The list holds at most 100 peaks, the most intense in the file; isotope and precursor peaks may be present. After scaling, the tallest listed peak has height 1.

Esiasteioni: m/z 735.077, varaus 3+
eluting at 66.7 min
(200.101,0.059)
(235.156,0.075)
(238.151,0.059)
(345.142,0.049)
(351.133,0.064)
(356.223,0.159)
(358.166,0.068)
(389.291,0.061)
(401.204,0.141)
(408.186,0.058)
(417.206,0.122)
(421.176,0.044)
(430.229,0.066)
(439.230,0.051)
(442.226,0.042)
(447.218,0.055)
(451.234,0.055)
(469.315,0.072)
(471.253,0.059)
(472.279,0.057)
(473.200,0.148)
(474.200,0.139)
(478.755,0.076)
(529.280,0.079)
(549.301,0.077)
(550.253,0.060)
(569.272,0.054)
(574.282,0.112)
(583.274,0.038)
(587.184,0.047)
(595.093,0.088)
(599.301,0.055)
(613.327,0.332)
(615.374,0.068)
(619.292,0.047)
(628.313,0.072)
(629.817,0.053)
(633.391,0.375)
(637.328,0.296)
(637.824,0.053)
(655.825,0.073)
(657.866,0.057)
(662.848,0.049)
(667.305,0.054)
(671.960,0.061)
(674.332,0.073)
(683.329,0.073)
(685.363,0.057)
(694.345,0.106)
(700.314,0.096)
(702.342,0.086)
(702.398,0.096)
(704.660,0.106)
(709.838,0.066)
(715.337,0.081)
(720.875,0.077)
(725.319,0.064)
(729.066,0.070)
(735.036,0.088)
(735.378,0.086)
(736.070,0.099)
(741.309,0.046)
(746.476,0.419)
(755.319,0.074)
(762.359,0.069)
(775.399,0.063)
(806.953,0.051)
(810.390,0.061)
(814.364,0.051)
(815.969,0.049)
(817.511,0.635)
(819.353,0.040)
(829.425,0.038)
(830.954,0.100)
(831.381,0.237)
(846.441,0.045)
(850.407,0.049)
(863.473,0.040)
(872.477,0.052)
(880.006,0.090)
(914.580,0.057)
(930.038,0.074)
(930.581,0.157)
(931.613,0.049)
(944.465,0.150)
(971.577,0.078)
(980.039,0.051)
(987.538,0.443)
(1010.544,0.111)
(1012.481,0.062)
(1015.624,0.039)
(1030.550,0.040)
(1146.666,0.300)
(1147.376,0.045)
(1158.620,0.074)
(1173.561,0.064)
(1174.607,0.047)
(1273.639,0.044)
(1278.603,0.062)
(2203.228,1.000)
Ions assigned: 633.391 -> y6 | 746.476 -> y7 +L | 817.511 -> y8 +A | 1146.666 -> y11 +DTL | 930.038 -> y18²⁺ | 987.538 -> y19²⁺ +D | 574.282 -> b6 | 702.342 -> b7 +Q | 831.381 -> b8 +E | 944.465 -> b9 +L | 529.280 -> b10²⁺ +L | 1273.639 -> b12 +DT | 829.425 -> b16²⁺ | 615.374 -> y6-H2O | 806.953 -> y15-NH3²⁺ | 814.364 -> b8-NH3 | 628.313 -> b12-H2O²⁺ | 729.066 -> prec-H2O³⁺ | 345.142 -> internal DTGA | 401.204 -> internal DTLA | 442.226 -> internal AQEL
Likeliest peptide: TKDTGAQELLDTLALSSAIKK
Conf.: very strong
Lower-ranked matches: none found
Calculated monoisotopic mass: 2202.2107 Da | Share of listed intensity explained: 34% | Bond coverage: 12 of 20 | Source protein: Uncharacterized protein (CHLRE_16g695050v5, A0A2K3CS97) | Precursor neutral mass: 2202.209 Da

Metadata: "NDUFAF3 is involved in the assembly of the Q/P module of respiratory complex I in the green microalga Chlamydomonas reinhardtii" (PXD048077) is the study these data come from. The sample is from Chlamydomonas reinhardtii. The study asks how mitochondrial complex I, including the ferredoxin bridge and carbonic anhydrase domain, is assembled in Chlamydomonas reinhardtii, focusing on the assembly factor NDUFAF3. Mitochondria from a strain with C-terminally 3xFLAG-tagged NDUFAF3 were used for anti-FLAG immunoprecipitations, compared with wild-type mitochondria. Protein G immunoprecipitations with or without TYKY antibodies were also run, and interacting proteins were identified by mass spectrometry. Conditions of this sample: material: purified mitochondria; extract: immunoprecipitation eluate. The protease here was trypsin. The data come from Q Exactive.